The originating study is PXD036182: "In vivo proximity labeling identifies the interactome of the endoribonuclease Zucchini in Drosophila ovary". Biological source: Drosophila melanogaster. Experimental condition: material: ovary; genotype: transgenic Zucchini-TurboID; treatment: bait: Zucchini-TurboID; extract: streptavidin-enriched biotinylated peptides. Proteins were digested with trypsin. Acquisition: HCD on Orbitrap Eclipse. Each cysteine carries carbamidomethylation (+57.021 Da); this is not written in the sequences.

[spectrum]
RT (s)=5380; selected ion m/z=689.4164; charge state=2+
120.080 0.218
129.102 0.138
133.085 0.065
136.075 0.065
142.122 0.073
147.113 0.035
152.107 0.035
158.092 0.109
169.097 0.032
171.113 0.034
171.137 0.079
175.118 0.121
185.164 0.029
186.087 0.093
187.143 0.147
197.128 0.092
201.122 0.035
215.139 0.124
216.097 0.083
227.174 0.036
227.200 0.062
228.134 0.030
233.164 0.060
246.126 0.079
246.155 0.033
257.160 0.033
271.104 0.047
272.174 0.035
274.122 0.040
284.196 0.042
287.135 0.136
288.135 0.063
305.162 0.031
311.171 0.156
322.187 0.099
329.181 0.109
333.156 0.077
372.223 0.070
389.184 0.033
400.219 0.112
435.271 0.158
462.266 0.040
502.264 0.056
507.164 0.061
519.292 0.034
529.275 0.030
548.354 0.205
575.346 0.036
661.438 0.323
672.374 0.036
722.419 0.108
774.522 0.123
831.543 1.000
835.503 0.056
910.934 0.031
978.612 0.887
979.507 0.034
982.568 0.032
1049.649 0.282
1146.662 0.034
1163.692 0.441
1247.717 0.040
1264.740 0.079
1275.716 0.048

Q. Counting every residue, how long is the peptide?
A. Its length is 12 residues.

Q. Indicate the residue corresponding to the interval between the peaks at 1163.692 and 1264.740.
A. gap=101.048; residue=threonine (T); residue mass=101.048

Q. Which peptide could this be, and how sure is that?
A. LTNAFGLLILFR
Match confidence: confident

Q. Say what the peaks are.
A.
y(1): 175.12
y(2): 322.19
y(3): 435.27
y(4): 548.35
y(5): 661.44
y(6): 774.52
y(7): 831.54
y(8): 978.61
y(9): 1049.65
y(10): 1163.69
y(11): 1264.74
b(2): 215.14
b(3): 329.18
b(4): 400.22
y(1)-NH3: 158.09
y(2)-NH3: 305.16
y(10)-NH3: 1146.66
y(11)-NH3: 1247.72
b(2)-H2O: 197.13
b(3)-H2O: 311.17
b(5)-H2O: 529.28
a(2): 187.14
a(4): 372.22
int(GL): 171.11
int(NA): 186.09
int(TN): 216.10
int(LL): 227.17
int(GLL): 284.20
int(TNA): 287.14
int(NAF): 333.16
imm F: 120.08

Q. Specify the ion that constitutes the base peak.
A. The signal at m/z 831.543 is annotated y(7): the last 7 residues (GLLILFR), charge 1+.